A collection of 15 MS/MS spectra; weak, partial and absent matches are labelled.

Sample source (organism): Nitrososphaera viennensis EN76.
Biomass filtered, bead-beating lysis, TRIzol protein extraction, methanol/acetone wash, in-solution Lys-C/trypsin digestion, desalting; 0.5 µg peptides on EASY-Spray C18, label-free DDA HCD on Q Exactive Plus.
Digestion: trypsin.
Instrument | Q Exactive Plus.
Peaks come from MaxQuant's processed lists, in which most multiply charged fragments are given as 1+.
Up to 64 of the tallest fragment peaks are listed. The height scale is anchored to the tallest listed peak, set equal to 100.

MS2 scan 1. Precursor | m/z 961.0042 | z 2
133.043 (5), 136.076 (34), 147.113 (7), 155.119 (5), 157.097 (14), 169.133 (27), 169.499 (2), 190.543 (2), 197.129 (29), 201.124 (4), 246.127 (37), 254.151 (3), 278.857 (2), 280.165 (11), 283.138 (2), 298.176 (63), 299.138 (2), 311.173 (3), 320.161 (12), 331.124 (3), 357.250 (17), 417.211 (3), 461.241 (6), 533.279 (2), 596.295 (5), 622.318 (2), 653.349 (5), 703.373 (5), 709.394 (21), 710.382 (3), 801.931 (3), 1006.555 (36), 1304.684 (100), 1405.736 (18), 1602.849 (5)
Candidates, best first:
1) (carb)-IYPVTPSNPTVGGLTAYK (tentative)
Fragment matches: immonium Y 136.08; y1 147.11; b1 157.10; internal PV-CO 169.13; internal PV 197.13; internal VT 201.12; internal PVT-H2O 280.17; internal PVT 298.18; b2 320.16; b3 417.21; internal YPVT 461.24; y14^2 703.37; y7 709.39; y10 1006.56; y13 1304.68; y14 1405.74

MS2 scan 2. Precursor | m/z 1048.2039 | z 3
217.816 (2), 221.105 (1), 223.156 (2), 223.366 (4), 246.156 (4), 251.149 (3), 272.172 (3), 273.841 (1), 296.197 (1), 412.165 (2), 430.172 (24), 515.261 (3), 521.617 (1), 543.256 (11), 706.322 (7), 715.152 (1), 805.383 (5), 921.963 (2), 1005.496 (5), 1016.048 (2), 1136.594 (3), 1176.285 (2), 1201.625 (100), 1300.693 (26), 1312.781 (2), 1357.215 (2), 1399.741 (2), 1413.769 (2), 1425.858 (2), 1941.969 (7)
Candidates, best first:
1) YEHLYVTIEHEEGKLVPVSLEMLGEAR as its M+1 isotope (good)
Mods: none
Cleavages seen: 9 of 26
Fragment matches: internal HL-CO 223.16; y2 246.16; internal HL 251.15; internal VPV 296.20; b3-H2O 412.17; b3 430.17; a4 515.26; b4 543.26; b5 706.32; b6 805.38; y9 1005.50; y11 1201.63; y12 1300.69; y13 1413.77

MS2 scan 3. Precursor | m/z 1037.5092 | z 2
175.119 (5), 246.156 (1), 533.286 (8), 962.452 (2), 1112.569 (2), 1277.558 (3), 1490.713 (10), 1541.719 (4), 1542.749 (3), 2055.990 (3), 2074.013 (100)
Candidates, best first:
1) AGLNIDSAVRDWQDC(cam)VVR (tentative)
Fragment matches: y1 175.12; y4 533.29; y7 962.45; b11 1112.57; y12 1490.71; b14 1541.72; parent 2074.01

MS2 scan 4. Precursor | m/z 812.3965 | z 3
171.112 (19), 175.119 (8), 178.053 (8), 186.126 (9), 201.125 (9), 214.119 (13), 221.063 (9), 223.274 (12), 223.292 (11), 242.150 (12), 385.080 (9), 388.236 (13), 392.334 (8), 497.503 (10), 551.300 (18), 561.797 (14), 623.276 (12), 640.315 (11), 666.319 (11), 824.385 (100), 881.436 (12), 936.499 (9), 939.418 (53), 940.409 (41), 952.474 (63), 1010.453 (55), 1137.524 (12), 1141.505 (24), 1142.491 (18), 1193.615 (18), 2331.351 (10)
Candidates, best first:
1) LGAPGNEELAIGAVMADGTDYVNR as its M+2 isotope (firm)
Mods: none
Cleavages seen: 13 of 23
Fragment matches: b2 171.11; y1 175.12; internal VN-CO 186.13; internal VN 214.12; b3 242.15; y3 388.24; y4 551.30; y5 666.32; y7 824.39; b9 881.44; y8 939.42; b10 952.47; y9 1010.45; y10 1141.51; b13 1193.62

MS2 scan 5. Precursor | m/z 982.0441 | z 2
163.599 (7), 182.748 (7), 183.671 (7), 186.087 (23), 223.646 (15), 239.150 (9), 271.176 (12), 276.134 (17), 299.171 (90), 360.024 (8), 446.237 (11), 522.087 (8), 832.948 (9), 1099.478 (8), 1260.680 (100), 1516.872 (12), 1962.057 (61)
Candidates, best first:
1) NALFQKPVTLKEVMESK as its M+1 isotope (good)
Mods: none
Cleavages seen: 4 of 16
Fragment matches: b2 186.09; a3 271.18; internal FQ 276.13; b3 299.17; b4 446.24; y11 1260.68

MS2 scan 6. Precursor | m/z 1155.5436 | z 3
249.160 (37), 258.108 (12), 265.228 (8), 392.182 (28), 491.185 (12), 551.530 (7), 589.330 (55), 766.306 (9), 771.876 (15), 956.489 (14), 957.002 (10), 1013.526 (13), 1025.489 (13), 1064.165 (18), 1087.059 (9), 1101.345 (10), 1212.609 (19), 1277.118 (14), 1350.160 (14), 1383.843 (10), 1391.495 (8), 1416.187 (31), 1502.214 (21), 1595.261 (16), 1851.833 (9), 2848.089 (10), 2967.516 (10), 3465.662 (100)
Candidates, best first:
1) YLDAGDMFENHFLK(ac)QAPDENRNLDETLAR (tentative)
Fragment matches: a2 249.16; b3 392.18; y5 589.33; b7 766.31; y13^2 771.88; y22^2 1350.16; b15 1851.83

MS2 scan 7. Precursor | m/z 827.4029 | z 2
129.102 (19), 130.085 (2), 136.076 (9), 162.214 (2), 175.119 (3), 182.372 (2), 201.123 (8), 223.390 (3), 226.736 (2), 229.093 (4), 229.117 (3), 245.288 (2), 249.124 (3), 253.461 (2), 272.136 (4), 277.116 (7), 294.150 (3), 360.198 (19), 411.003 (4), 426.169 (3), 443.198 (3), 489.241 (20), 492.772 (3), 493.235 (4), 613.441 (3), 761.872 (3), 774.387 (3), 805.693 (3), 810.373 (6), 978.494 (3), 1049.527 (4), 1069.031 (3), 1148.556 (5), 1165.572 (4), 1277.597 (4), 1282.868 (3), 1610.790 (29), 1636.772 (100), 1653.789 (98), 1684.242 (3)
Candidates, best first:
1) (carb)-RNEAIFYIDEARN (speculative)
Fragment matches: immonium Y 136.08; y2-NH3 272.14; y3 360.20; b3-NH3 426.17; b3 443.20; y4 489.24; b6 774.39; b9 1165.57; parent 1653.79

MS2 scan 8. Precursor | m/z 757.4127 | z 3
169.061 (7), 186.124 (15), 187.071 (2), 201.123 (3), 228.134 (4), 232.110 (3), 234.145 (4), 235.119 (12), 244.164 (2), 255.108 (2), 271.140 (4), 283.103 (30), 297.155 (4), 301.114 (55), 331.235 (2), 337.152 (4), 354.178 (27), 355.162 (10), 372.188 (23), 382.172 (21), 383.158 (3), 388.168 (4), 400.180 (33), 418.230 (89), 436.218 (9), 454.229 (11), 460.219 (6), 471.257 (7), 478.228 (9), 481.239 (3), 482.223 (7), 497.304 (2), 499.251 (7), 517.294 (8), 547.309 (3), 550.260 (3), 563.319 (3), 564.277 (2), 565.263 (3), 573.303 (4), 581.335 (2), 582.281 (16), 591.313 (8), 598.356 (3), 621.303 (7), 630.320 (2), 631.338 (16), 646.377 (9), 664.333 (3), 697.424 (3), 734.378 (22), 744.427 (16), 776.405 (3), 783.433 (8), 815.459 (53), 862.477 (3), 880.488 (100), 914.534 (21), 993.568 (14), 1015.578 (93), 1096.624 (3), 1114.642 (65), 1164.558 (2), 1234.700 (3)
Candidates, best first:
1) EGKYLGQC(cam)VQIIPHVTDAIK as its M+1 isotope (good)
Mods: carbamidomethylation on C8
Cleavages seen: 12 of 19
Fragment matches: b2-H2O 169.06; b2 187.07; b3-H2O 297.16; y3 331.24; internal QC(cam)V 388.17; b4-H2O 460.22; b4 478.23; y5 547.31; internal PHVTD 550.26; a5 563.32; b5-H2O 573.30; b10^2 582.28; b5 591.31; internal PHVTDA 621.30; b6-H2O 630.32; y6 646.38; b7 776.41; y7 783.43; y8-H2O 862.48; y8 880.49; y9 993.57; y11 1234.70

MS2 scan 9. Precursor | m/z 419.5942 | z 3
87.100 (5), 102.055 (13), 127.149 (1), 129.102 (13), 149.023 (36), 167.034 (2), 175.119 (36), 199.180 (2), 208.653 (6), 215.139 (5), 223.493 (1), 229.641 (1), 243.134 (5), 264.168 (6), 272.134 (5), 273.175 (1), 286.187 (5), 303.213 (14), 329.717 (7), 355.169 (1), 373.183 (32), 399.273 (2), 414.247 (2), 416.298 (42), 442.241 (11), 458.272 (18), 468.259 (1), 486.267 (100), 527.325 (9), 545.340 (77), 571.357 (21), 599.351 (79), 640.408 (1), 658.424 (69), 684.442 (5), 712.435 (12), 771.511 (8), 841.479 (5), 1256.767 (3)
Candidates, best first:
1) KGQATILEKLR (speculative)
2) KGQATILKELR (speculative)
The peaks leave doubt about the order of one residue pair.
Fragment matches (best match): immonium E 102.06; y1 175.12; y3^2 208.65; internal TI 215.14; internal LE 243.13; y4-H2O^2 264.17; y4^2 273.18; a3 286.19; y5^2 329.72; y3-NH3 399.27; y3 416.30; a5 458.27; b5-H2O 468.26; b5 486.27; y4-H2O 527.33; y4 545.34; a6 571.36; b6 599.35; y5-H2O 640.41; y5 658.42; a7 684.44; b7 712.44; y6 771.51; b8 841.48; parent 1256.77

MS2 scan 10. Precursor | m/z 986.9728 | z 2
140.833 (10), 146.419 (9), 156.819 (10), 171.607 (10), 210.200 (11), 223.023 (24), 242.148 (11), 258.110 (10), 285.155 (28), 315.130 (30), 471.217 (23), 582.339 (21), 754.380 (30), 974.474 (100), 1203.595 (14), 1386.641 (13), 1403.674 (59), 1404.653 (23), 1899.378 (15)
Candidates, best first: no peptide assigned

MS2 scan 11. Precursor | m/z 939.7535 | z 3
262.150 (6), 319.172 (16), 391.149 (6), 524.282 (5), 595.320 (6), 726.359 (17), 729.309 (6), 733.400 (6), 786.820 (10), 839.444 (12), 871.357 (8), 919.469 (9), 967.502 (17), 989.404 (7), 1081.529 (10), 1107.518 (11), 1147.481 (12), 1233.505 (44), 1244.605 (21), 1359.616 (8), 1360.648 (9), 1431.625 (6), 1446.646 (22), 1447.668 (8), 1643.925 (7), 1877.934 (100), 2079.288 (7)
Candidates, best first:
1) DVGTGERVC(cam)VDTASMMGMGEGMLIGSR as its M+1 isotope (tentative)
Fragment matches: y2 262.15; y3 319.17; y7 733.40; y9 919.47; y11 1107.52; b14 1447.67

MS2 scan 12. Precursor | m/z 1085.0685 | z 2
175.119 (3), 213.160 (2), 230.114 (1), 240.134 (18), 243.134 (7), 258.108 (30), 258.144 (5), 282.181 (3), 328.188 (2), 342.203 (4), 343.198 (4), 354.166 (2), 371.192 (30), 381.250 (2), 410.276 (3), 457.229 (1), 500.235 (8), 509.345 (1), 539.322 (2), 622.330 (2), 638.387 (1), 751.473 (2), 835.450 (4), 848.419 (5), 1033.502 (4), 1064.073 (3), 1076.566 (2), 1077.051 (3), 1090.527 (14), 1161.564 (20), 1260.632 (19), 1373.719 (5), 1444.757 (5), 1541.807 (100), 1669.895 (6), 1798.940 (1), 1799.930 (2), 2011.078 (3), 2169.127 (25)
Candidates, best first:
1) (carb)-DVLEKPAIVAGGGAPEAYAAAR (good)
Mods: carbamylation on the N-terminus
Precursor error: -0.1 ppm
Cleavages seen: 14 of 21
Fragment matches: y1 175.12; internal VL 213.16; a2 230.11; internal EK-H2O 240.13; internal LE 243.13; b2 258.11; internal EK 258.14; internal PAI 282.18; internal VLE 342.20; a3 343.20; b3 371.19; internal PAIV 381.25; internal KPAI 410.28; b4 500.24; y6 622.33; y18^2 835.45; y8 848.42; y11 1033.50; y12 1090.53; y13 1161.56; y14 1260.63; y15 1373.72; y16 1444.76; y17 1541.81; y18 1669.90; y19 1798.94; y19+i 1799.93; y21 2011.08; parent 2169.13

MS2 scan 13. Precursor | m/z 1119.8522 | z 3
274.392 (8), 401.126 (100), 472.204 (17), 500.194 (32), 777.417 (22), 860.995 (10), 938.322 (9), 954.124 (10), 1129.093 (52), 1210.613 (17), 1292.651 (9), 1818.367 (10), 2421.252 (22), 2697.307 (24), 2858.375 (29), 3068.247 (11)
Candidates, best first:
1) C(pyrocam)AWVC(cam)DYYAEHAEAFLRDQIVPTEFRK (tentative)
Fragment matches: b3 401.13; b4 500.19; y6 777.42; b7 938.32; y19^2 1129.09; y20^2 1210.61; y23 2858.38

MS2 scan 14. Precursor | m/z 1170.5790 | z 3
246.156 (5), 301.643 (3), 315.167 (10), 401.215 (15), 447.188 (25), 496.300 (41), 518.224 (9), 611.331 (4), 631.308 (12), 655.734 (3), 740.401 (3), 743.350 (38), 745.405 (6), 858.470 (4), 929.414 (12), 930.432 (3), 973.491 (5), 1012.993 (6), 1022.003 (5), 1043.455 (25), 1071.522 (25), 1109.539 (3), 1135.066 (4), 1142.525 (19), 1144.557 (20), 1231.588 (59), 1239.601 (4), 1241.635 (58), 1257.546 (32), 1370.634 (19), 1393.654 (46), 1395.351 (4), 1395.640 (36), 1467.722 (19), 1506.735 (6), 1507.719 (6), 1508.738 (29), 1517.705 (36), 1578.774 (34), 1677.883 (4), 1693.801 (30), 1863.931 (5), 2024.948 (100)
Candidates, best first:
1) VFDGLGRPNDGLPEPIADKFLDVNGEPMNPER as its M+1 isotope (good)
Mods: none
Cleavages seen: 13 of 31
Fragment matches: internal ADK 315.17; y3 401.22; y6 743.35; b7 745.41; y8 929.41; y18-NH3^2 1012.99; y9 1043.46; b10 1071.52; y10 1142.53; b12 1241.64; y11 1257.55; y12 1370.63; b14 1467.72; y13 1517.71; b18 1863.93

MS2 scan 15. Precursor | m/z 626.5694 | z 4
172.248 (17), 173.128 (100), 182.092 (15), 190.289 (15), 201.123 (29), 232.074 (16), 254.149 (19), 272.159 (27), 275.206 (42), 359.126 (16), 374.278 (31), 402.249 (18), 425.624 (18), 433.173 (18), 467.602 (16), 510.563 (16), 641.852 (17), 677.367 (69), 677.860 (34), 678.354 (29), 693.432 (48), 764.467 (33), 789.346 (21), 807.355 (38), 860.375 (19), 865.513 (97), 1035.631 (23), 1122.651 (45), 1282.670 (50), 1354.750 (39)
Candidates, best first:
1) LGDYDTAAAASLAC(cam)SGLTAFTAVKK as its M+1 isotope (good)
Mods: carbamidomethylation on C14
Cleavages seen: 10 of 24
Fragment matches: internal SL-CO 173.13; internal SL 201.12; internal AC(cam) 232.07; y2 275.21; y3 374.28; y12^2 641.85; y13^2 677.37; y6 693.43; y7 764.47; b8-H2O 789.35; b8 807.36; b9-H2O 860.38; y8 865.51; y10 1035.63; y11 1122.65; y12 1282.67